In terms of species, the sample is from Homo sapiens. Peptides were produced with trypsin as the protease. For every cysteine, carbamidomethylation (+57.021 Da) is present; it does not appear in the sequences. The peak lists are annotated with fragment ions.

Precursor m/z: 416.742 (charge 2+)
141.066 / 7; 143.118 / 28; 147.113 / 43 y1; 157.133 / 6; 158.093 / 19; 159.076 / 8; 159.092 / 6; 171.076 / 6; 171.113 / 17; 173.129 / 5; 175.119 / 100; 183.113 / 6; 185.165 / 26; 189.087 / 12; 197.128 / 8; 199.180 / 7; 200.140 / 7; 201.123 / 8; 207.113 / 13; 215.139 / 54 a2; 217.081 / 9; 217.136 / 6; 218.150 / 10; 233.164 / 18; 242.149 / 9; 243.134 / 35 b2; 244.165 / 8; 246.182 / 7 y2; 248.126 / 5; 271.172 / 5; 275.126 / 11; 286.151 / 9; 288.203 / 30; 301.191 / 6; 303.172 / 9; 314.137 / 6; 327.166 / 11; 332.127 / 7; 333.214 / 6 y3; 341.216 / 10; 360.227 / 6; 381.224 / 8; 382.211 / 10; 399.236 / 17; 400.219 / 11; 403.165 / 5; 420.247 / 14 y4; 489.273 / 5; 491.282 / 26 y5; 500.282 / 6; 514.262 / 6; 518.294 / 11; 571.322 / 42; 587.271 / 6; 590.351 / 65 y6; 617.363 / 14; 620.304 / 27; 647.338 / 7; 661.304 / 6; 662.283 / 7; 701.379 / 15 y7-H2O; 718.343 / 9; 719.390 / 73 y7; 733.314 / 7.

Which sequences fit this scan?
IEVASSVK [99%]